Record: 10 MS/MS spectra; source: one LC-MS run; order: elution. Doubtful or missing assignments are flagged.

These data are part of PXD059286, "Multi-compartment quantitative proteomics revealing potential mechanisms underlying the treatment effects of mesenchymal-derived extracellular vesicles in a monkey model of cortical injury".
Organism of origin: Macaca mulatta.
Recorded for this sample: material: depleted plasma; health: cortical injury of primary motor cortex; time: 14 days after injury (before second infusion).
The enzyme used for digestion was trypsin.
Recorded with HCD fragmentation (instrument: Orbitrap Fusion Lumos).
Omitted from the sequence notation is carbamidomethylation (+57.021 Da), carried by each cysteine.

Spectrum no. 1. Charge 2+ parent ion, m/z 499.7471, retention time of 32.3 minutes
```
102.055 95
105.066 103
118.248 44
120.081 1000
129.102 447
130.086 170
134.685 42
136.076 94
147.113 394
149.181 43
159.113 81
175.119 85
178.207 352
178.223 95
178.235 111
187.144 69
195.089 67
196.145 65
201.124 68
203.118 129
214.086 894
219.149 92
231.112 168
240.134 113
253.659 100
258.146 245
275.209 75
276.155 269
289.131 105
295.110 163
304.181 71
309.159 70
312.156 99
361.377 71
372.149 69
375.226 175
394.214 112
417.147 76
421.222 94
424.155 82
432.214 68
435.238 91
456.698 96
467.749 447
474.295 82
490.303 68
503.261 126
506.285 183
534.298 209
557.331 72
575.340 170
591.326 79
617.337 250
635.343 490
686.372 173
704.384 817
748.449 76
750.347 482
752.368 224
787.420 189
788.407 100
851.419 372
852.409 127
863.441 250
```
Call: FM(+15.99)ETVVEK 99%
What each peak is: y1 147.11; y2 276.16; y3 375.23; y4 474.30; y5 575.34; y6 704.38; y7 851.42; b2 295.11; b3 424.16; y1-H2O 129.10; y1-NH3 130.09; y2-H2O 258.15; y5-H2O 557.33; y6-H2O 686.37; y7-CH4SO 787.42; b2-CH4SO 231.11; parent-CH4SO 2+ 467.75; Imm-E 102.06; Imm-F 120.08

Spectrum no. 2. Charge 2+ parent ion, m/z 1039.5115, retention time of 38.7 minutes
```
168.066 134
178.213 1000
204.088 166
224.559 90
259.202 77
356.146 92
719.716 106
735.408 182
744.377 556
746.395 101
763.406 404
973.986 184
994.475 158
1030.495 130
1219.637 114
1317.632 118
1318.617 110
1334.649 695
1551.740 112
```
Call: RPCLHVPACKDPEEEKL 90%
What each peak is: y6 744.38; y13 1551.74; b6 763.41; b10 1219.64; b11 1334.65; b11-NH3 1317.63; a6 735.41; parent-H2O 2+ 1030.50; int(PEE) 356.15

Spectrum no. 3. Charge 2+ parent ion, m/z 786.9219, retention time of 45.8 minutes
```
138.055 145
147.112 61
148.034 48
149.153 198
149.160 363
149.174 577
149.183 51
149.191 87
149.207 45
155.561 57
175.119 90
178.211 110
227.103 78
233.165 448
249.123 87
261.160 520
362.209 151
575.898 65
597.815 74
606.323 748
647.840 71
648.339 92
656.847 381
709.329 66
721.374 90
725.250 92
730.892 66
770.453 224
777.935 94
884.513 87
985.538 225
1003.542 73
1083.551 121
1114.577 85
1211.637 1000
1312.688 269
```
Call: IFTPETNPRAGLEK 90%
What each peak is: y1 147.11; y7 770.45; y9 985.54; y10 1114.58; y11 1211.64; y11 2+ 606.32; y12 1312.69; y12 2+ 656.85; b2 261.16; b3 362.21; y11-NH3 2+ 597.82; y12-H2O 2+ 647.84; y12-NH3 2+ 648.34; y13-H2O 2+ 721.37; a2 233.17; int(PE) 227.10; int(FT) 249.12

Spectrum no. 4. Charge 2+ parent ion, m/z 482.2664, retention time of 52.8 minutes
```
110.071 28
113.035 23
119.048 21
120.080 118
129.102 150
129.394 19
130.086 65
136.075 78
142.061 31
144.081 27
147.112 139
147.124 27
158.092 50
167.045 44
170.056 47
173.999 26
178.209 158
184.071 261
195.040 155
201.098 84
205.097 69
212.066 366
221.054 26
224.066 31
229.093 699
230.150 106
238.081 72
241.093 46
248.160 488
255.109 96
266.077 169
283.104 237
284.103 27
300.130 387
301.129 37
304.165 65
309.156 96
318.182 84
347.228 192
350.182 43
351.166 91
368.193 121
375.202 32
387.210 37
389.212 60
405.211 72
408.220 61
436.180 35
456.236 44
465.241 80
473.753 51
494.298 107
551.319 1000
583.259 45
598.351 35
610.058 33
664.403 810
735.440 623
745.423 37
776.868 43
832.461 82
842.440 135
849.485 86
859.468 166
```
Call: NNALGFVTK 99%
What each peak is: y1 147.11; y2 248.16; y3 347.23; y4 494.30; y5 551.32; y6 664.40; y7 735.44; y8 849.49; b2 229.09; b3 300.13; y1-H2O 129.10; y1-NH3 130.09; y2-H2O 230.15; y8-NH3 832.46; b2-NH3 212.07; b3-NH3 283.10; a2 201.10; parent-NH3 2+ 473.75; int(GF) 205.10; int(GFV) 304.17; int(LGF) 318.18; int(GFVT) 405.21; Imm-F 120.08

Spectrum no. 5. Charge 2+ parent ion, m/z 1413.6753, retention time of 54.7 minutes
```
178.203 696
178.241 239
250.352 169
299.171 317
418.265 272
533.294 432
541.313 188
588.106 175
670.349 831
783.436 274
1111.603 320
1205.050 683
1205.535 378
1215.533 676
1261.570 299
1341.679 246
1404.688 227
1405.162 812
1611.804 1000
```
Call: VAQLEEQCQEPCKDTVQIHDITGK 90%
What each peak is: y4 418.27; y5 533.29; y7 783.44; y10 1111.60; y14 1611.80; b3 299.17; b6 670.35; b10 1215.53; b20 2+ 1205.05; b21 2+ 1261.57; parent-H2O 2+ 1404.69; parent-NH3 2+ 1405.16

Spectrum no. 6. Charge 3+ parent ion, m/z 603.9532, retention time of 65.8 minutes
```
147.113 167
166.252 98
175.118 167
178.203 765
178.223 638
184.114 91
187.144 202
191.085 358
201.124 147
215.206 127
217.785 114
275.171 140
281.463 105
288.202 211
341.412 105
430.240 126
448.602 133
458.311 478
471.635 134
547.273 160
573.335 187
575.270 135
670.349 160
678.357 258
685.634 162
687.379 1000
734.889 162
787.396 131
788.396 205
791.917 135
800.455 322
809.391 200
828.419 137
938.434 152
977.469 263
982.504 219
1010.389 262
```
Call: SM(+15.99)EDKGMTNINDGLLR 75%; else SMEDKGM(+15.99)TNINDGLLR 15%
What each peak is, assuming the first: y1 175.12; y2 288.20; y4 458.31; y5 573.34; y6 687.38; y7 800.46; y14 2+ 788.40; b9 1010.39; y6-NH3 670.35

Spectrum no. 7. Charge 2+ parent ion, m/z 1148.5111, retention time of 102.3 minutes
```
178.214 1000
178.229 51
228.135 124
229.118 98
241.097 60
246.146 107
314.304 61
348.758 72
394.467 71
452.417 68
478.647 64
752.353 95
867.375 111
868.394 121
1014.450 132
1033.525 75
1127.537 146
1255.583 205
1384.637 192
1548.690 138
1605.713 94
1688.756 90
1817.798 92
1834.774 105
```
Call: AACAQLHDFLQEYGTQGCQV 90%
What each peak is: y2 246.15; b7 752.35; b8 867.38; b9 1014.45; b10 1127.54; b11 1255.58; b12 1384.64; y2-H2O 228.14; y2-NH3 229.12; b15-NH3 1688.76

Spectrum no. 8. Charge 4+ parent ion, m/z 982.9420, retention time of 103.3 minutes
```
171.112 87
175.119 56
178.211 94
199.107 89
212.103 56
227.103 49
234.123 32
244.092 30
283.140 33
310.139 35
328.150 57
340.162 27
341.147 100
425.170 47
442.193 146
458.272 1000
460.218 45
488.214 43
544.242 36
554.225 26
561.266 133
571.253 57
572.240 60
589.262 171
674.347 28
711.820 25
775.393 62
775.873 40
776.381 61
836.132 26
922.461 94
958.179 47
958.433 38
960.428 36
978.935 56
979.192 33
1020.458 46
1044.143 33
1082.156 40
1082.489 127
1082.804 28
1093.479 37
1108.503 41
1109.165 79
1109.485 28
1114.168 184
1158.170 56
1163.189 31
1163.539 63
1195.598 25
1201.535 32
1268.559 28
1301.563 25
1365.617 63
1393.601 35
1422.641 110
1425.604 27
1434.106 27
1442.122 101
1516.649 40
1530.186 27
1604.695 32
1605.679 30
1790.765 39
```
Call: TPENFPNAGLTMNYCRNPDADKGPWCFTTDPSVR 90%
What each peak is: y1 175.12; y4 458.27; y6 674.35; y7 775.39; y8 922.46; y9 1082.49; y10 1268.56; y11 1365.62; y12 1422.64; y12 2+ 711.82; y13 2+ 775.87; y29 3+ 1114.17; y30 3+ 1163.19; b2 199.11; b3 328.15; b4 442.19; b5 589.26; b3-H2O 310.14; b4-NH3 425.17; b5-H2O 571.25; b5-NH3 572.24; a2 171.11; a5 561.27; int(PN) 212.10; int(PE) 227.10; int(EN) 244.09; int(PNA) 283.14; int(PNAG) 340.16; int(PEN) 341.15; int(LTMN) 460.22; int(PENF) 488.21; y13 2+ 13C 776.38

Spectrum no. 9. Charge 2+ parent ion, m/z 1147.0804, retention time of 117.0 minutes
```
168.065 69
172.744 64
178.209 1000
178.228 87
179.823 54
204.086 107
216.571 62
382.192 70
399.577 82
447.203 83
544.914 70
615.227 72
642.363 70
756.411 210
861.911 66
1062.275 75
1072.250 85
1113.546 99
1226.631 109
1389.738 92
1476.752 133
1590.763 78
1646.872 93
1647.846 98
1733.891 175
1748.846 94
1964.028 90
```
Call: GGGAGFISGLSYLELDNPAGNKR 90%
What each peak is: y6 642.36; y7 756.41; y10 1113.55; y11 1226.63; y12 1389.74; y13 1476.75; y15 1646.87; y16 1733.89; b6 447.20; b18 1748.85

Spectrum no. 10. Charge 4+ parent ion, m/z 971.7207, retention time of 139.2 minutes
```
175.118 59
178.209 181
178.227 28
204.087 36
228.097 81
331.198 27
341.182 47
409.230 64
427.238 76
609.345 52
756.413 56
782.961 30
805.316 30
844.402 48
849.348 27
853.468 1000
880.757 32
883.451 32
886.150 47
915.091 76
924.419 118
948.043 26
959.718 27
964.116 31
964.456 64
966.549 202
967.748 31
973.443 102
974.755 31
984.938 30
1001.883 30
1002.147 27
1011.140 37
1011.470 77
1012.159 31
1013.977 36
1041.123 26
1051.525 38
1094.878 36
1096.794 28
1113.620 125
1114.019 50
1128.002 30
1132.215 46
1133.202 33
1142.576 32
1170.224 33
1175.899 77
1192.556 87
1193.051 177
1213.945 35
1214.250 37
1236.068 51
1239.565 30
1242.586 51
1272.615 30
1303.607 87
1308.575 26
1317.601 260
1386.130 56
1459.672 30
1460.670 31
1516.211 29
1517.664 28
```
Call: ASSIMDELFQDRFFAREPQDSYHFLPFSLPHR 90%
What each peak is: y1 175.12; y3 409.23; y5 609.35; y6 756.41; y7 853.47; y7 2+ 427.24; y8 966.55; y9 1113.62; y27 3+ 1132.22; y28 3+ 1175.90; b14 2+ 844.40; b20 2+ 1192.56; b21 2+ 1236.07; b22 2+ 1317.60; b23 2+ 1386.13; b23 3+ 924.42; b24 2+ 1459.67; b24 3+ 973.44; b25 2+ 1516.21; b25 3+ 1011.14; b3-H2O 228.10; b4-H2O 341.18; b17-NH3 2+ 1013.98; b25 3+ 13C 1011.47; b20 2+ 13C 1193.05